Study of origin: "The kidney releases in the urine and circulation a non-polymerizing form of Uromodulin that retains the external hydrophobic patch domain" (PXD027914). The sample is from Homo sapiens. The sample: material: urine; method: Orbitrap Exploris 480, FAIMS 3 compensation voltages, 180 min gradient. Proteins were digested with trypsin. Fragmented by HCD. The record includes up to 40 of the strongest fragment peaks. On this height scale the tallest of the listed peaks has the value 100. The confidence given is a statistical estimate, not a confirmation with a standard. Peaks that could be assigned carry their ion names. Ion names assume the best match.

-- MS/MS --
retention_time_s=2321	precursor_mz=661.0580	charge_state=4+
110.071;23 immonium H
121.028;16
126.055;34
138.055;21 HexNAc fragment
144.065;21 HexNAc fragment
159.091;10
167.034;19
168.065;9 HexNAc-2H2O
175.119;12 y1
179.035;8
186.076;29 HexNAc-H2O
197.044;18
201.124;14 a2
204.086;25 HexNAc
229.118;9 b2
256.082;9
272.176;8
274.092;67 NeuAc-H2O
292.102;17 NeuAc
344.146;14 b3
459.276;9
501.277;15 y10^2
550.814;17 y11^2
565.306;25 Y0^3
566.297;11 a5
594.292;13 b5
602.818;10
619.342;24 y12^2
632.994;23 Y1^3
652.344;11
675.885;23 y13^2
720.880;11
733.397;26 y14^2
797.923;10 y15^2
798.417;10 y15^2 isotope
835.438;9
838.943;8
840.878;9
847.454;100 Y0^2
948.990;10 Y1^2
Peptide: VEDLHVGATVAPSSRR with O-linked sugar of composition HexNAc1Hex1NeuAc2 (+947.323 Da) (unlocalised)
Match confidence: 0.90
Other candidates: nothing close
Observed mass: 2640.203 Da